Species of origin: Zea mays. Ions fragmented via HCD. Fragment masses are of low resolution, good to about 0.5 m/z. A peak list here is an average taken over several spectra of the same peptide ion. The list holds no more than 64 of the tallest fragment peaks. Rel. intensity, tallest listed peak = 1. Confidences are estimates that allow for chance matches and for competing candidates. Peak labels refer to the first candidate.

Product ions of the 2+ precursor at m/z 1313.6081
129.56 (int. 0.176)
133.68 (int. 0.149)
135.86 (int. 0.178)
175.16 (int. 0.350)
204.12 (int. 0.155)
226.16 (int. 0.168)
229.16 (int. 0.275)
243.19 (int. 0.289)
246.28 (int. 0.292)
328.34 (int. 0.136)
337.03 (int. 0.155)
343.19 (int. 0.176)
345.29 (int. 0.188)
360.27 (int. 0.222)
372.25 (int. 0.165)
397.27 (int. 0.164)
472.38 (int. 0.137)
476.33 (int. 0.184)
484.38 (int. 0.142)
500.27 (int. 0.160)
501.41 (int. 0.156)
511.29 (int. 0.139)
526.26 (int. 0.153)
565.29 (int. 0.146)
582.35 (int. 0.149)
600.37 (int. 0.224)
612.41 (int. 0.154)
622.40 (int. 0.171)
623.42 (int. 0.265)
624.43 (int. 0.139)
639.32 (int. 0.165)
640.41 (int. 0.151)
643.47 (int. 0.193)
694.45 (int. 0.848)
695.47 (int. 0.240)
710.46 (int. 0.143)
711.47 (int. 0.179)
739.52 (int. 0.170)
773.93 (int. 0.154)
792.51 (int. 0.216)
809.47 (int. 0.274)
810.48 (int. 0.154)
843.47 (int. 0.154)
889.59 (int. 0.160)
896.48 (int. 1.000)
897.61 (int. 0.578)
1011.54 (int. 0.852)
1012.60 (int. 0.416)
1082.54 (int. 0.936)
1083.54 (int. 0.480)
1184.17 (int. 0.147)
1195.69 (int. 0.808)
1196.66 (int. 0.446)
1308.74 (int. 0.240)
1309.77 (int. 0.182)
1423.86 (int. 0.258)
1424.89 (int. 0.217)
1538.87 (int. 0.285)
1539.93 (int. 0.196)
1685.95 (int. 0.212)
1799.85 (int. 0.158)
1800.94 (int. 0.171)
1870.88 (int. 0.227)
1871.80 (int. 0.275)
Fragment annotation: {"896.48": "y8", "1082.54": "y10", "1011.54": "y9", "694.45": "y6", "1195.69": "y11", "897.61": "y8+i", "1083.54": "y10+i", "1196.66": "y11+i", "1012.60": "y9+i", "175.16": "y1", "246.28": "y2", "1538.87": "y14", "229.16": "b2", "1871.80": "y17+i", "809.47": "y7 or b8-18", "623.42": "y5", "1423.86": "y13", "695.47": "y6+i", "1308.74": "y12", "1870.88": "y17", "600.37": "b5", "1424.89": "y13+i", "792.51": "y7-17", "1685.95": "y15", "1539.93": "y14+i", "345.29": "y3", "476.33": "y4", "1309.77": "y12+i", "343.19": "b3", "739.52": "b7-17", "639.32": "b6-18", "1799.85": "y16 or b17-18", "843.47": "y15^2", "582.35": "b5-18", "624.43": "y5+i", "328.34": "y3-17"}
Likeliest peptide: VENQEGVANFDDILAN(deam)SDAFMVAR
P(correct): 99%
Modifications: deamidation on N16
Monoisotopic mass: 2625.2017 Da
Residues the ladder does not order: V1-E2, Q4-E5, G6-V7, A8-N9, S17-D18